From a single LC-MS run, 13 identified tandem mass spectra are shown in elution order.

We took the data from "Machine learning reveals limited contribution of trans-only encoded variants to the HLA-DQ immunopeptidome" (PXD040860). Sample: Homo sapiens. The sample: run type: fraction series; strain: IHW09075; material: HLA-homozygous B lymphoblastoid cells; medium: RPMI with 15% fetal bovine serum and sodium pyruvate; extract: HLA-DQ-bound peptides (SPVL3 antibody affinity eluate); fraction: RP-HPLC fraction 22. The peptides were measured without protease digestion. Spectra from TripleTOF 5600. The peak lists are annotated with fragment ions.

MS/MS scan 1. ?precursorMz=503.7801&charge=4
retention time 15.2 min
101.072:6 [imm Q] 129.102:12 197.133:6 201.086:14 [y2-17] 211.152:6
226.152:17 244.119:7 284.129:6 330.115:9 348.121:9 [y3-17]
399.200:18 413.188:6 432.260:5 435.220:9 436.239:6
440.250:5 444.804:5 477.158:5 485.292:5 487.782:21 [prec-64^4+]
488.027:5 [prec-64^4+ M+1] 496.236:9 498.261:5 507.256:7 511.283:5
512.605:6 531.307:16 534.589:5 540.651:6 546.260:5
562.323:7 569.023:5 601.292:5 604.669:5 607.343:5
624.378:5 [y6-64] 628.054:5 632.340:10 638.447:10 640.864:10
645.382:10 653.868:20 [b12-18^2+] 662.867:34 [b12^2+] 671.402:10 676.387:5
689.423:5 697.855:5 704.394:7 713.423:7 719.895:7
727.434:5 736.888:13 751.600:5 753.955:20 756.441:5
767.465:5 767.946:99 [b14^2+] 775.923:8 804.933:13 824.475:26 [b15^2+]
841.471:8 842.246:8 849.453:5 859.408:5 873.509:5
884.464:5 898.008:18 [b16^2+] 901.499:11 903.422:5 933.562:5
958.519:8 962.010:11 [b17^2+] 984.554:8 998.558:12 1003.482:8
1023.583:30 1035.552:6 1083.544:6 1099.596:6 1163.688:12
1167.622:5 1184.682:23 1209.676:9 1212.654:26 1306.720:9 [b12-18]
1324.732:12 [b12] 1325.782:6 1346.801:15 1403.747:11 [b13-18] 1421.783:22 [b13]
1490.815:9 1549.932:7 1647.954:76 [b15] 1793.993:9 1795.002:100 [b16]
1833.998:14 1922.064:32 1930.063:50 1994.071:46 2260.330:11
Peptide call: PPKPVSKMRMATPLLM[Oxidation]QA (probable, 90%)

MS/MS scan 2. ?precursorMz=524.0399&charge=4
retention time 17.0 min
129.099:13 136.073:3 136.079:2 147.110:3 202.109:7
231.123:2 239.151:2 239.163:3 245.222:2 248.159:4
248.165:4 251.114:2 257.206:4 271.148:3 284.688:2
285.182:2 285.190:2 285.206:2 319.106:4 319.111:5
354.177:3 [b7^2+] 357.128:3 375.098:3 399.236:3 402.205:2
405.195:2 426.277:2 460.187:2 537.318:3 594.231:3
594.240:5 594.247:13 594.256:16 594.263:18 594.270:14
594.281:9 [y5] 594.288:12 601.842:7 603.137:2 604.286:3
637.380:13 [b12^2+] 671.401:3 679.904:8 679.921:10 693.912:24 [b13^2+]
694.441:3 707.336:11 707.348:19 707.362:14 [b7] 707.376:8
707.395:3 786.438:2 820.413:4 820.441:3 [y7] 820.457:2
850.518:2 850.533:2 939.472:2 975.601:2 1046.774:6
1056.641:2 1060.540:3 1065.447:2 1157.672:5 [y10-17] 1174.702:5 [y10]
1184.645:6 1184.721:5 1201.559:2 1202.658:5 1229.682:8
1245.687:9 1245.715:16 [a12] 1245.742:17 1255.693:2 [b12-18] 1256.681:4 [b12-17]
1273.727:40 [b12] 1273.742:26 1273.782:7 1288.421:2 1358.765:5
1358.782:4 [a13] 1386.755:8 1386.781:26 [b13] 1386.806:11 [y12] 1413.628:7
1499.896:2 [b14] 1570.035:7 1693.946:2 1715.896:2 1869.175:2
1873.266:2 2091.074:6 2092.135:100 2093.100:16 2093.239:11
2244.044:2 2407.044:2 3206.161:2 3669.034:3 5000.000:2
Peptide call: IHGGRDAPDLLKIITEPFT (probable, 90%)

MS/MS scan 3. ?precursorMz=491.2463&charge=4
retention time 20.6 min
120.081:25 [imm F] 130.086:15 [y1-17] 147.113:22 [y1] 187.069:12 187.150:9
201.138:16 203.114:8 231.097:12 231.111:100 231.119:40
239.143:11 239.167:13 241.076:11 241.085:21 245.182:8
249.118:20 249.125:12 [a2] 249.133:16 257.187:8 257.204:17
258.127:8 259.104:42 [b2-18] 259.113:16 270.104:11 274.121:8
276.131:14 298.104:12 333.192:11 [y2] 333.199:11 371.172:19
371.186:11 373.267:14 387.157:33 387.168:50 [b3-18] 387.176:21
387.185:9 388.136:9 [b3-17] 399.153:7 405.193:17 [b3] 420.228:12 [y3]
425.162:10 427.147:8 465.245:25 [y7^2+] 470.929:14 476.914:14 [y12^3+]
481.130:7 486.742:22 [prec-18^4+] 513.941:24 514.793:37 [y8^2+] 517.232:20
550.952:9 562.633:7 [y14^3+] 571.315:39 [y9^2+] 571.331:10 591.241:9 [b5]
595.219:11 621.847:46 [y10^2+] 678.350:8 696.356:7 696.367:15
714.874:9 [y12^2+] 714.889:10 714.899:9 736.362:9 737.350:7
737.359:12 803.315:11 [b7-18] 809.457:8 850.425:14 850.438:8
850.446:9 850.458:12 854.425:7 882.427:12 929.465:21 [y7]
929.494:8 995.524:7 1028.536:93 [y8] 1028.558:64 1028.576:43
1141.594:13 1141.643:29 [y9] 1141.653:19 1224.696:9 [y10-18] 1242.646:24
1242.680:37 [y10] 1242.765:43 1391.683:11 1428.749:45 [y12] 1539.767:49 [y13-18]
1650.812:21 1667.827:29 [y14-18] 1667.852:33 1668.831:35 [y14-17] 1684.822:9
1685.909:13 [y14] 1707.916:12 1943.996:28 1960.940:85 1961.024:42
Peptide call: EFQEGETIVLRCHSWK (confident, 99%)

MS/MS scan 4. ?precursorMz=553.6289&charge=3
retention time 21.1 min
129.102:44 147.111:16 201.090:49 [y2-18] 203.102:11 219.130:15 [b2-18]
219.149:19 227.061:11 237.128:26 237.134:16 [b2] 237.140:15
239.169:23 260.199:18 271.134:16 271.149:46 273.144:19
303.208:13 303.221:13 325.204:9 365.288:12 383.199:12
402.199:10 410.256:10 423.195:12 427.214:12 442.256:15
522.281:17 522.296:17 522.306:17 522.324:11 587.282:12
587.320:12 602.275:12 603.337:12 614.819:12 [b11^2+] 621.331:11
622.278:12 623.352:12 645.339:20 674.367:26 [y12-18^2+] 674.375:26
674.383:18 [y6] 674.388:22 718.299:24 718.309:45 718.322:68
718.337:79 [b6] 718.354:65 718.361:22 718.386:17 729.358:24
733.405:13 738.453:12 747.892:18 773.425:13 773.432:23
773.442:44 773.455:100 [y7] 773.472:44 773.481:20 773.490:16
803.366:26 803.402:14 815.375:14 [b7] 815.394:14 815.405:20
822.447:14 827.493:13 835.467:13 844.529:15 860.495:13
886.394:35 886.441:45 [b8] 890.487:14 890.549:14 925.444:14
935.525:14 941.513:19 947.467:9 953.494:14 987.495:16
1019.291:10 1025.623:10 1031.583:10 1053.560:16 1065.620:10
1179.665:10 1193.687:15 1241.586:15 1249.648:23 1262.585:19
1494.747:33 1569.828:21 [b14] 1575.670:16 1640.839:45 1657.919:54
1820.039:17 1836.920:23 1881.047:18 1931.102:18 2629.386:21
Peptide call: VHGFYNPAVSRIVEA (confident, 99%)

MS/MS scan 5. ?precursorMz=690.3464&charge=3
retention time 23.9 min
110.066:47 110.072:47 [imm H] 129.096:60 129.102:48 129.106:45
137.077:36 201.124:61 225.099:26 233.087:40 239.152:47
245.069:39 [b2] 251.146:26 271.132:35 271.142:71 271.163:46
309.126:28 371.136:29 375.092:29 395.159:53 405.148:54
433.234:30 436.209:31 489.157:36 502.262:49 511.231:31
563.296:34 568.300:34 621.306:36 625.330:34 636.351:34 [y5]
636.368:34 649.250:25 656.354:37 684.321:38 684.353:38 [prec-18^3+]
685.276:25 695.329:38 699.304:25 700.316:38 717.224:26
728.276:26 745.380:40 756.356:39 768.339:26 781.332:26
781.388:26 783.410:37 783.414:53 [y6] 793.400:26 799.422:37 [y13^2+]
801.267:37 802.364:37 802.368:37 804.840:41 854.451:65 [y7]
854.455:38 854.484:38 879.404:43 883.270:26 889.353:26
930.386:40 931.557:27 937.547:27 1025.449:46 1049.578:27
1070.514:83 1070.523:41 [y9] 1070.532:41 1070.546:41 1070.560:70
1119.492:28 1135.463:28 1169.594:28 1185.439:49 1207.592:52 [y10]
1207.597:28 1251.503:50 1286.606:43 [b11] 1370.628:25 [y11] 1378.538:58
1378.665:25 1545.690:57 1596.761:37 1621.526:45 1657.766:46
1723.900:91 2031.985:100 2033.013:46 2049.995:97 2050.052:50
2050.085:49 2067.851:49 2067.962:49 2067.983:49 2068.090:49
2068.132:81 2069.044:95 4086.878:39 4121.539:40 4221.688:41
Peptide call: EDVKNLYHSEAFSINFR (probable, 90%)

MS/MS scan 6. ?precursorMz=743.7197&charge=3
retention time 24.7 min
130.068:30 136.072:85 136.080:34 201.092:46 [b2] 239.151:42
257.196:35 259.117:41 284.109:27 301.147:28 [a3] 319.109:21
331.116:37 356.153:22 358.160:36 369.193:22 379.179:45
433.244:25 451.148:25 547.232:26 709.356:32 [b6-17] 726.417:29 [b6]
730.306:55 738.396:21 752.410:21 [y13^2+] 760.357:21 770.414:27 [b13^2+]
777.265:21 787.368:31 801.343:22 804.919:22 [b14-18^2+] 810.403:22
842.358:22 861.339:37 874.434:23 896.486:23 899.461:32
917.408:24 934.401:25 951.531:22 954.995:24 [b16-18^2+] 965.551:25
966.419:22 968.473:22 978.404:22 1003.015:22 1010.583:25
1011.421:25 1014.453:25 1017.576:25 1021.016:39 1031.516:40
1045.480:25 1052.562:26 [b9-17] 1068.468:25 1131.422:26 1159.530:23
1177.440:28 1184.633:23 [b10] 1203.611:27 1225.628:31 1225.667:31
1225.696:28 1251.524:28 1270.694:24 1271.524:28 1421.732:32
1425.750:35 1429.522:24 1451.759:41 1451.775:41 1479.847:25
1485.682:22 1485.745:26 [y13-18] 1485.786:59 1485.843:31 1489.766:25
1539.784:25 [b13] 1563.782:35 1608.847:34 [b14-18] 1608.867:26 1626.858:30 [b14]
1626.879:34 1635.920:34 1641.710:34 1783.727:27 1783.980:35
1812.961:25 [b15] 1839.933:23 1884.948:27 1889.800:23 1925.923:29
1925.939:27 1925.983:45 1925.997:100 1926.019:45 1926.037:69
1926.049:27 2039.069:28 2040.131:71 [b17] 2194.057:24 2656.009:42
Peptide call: AEQQRLKSQDLELSWNLNG (probable, 90%)

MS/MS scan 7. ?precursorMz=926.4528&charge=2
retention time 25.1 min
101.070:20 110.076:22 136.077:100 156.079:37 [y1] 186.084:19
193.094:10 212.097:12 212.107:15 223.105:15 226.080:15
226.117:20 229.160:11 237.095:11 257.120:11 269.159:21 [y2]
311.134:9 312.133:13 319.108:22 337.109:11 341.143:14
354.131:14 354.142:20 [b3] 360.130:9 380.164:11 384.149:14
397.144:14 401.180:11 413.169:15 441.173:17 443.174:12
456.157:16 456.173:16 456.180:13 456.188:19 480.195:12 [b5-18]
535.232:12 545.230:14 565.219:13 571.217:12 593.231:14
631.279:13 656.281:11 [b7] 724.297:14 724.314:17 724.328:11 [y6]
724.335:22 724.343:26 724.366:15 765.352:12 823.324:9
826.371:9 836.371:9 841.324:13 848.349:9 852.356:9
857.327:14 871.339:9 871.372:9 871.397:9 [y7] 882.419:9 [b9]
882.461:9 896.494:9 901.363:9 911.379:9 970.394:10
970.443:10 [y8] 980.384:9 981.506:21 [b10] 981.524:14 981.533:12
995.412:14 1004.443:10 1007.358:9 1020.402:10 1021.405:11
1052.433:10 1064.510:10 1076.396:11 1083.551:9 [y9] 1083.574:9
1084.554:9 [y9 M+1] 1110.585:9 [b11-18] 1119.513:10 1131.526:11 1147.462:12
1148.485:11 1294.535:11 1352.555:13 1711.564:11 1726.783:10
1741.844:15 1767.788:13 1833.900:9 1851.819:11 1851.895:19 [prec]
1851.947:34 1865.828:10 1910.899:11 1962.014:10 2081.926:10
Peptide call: TDHGSTGILVFPNEDLH (probable, 90%)

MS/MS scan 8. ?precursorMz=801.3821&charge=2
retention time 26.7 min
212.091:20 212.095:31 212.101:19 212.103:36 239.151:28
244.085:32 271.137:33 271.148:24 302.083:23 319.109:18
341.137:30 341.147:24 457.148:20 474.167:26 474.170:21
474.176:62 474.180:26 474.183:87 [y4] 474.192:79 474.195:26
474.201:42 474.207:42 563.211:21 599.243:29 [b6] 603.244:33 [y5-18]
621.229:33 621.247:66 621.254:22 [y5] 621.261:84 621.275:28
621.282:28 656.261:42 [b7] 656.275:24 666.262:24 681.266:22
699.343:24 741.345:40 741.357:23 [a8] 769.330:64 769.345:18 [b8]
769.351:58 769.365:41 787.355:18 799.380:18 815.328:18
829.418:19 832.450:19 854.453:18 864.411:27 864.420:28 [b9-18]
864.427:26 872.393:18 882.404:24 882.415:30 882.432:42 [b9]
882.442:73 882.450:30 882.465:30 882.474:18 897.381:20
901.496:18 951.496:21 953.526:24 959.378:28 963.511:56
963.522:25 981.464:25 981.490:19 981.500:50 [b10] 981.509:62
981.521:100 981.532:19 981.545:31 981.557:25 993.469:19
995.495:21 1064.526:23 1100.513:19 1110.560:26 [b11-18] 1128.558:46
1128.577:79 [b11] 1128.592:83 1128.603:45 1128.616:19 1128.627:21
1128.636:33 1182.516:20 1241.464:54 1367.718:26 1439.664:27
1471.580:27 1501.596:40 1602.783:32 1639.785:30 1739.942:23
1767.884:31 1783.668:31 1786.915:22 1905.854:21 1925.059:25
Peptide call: TDHGSTGILVFPNED (probable, 90%)

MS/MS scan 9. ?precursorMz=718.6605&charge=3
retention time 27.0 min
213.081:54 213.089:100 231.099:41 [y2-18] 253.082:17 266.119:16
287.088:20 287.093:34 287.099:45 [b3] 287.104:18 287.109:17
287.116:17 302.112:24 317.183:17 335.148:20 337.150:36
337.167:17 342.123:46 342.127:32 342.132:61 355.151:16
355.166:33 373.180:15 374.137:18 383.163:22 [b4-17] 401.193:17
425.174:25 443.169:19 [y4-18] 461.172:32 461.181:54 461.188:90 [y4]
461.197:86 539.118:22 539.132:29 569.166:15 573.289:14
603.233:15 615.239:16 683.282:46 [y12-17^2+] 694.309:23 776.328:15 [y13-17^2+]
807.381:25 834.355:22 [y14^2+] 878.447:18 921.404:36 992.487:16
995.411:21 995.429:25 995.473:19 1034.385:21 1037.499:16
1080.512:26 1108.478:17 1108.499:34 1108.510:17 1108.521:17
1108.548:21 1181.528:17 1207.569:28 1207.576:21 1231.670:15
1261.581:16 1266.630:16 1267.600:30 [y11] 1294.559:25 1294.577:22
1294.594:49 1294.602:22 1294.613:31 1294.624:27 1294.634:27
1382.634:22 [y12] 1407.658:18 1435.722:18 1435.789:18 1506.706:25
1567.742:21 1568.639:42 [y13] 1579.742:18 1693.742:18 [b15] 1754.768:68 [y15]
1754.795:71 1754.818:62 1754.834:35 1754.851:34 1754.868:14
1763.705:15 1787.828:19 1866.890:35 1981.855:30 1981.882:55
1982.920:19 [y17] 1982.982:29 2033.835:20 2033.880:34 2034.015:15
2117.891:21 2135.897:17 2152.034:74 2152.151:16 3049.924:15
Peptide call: GNDLSVWDYAHQHGIPDET (probable, 90%)

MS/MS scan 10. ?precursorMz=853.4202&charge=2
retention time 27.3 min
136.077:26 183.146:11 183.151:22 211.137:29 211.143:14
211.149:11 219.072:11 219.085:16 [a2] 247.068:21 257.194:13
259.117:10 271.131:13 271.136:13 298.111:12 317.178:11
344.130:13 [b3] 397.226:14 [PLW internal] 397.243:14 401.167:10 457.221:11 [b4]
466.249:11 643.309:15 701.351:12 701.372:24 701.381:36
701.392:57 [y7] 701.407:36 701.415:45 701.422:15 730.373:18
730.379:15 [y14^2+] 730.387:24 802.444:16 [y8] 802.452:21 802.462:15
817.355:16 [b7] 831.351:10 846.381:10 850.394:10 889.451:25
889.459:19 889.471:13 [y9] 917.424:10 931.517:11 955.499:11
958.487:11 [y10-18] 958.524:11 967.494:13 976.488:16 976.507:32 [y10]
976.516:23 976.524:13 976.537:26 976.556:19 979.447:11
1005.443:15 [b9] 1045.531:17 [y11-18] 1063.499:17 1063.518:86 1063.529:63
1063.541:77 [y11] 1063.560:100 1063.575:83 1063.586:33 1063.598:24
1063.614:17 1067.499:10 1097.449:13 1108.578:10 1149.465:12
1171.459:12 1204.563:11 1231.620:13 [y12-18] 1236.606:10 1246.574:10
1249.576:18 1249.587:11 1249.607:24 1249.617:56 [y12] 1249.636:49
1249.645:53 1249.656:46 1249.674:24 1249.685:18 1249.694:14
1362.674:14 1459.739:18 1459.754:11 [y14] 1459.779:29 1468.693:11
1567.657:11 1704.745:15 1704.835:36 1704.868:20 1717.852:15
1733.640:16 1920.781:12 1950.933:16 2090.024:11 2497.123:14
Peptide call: DMPLWSSSTPSVGRVS (confident, 99%)

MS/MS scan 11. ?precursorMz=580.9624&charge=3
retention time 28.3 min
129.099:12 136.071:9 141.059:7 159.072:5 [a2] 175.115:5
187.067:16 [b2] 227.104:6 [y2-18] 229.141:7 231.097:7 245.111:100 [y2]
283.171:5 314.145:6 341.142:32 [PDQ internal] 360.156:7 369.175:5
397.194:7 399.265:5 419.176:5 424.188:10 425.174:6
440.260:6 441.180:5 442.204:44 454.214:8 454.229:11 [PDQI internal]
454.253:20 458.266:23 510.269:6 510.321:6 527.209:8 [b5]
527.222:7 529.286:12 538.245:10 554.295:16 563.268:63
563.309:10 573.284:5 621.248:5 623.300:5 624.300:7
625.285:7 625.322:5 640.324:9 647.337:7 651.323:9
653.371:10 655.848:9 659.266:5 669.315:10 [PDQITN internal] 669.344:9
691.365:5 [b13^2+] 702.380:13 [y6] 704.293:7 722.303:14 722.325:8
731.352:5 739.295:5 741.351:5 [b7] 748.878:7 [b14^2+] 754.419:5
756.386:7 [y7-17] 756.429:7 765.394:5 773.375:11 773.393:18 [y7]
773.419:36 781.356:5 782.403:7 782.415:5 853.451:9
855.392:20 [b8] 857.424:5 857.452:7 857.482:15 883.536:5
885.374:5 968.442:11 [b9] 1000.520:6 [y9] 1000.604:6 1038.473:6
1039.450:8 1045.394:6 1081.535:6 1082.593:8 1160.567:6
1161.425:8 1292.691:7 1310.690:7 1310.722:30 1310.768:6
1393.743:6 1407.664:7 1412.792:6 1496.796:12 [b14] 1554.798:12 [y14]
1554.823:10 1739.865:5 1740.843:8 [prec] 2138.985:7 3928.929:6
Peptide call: ADPDQITNIAKTIDPE (confident, 99%)

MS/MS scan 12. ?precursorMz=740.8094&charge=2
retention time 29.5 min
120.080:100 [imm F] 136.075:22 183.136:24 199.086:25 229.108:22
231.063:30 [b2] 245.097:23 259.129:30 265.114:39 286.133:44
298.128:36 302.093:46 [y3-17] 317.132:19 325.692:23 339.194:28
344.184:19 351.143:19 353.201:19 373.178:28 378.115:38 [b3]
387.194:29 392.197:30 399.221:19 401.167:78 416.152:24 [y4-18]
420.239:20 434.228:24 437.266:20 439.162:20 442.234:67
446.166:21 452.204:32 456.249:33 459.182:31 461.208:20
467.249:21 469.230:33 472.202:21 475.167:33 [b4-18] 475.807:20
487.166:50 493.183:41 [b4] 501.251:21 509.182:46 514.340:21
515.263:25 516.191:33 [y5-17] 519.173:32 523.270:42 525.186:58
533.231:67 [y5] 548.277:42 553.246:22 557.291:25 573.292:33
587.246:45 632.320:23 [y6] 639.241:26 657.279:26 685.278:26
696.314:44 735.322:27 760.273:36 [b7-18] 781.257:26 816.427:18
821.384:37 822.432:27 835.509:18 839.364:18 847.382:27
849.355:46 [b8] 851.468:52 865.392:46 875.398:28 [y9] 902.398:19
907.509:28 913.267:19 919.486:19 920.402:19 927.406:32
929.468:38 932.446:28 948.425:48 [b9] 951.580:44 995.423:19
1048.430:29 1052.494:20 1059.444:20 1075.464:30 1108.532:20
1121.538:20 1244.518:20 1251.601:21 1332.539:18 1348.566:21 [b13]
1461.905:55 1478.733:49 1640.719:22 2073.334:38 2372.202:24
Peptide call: DDFDLGDAVVDGEN (probable, 90%)

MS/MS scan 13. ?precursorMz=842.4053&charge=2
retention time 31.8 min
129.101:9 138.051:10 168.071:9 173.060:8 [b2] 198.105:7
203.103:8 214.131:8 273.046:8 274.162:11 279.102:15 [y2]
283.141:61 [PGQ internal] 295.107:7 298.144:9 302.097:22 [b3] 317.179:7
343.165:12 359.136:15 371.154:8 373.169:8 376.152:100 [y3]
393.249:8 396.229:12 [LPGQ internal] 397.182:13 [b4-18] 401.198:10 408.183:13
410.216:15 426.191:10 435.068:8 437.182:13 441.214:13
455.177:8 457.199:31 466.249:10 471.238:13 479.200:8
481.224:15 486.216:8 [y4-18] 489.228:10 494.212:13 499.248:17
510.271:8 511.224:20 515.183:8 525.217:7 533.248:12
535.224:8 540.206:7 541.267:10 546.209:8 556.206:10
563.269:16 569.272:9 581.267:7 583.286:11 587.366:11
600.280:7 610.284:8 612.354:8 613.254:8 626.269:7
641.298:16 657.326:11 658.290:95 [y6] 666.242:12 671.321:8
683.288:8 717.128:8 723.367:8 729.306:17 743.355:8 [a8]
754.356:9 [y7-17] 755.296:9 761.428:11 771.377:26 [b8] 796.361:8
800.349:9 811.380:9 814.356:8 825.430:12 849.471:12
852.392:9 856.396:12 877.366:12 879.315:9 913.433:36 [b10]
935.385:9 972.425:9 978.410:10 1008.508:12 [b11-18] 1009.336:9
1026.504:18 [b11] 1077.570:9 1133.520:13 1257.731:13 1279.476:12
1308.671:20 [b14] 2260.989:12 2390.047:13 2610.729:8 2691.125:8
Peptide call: GDEIGLDAAALPGQPME (probable, 90%)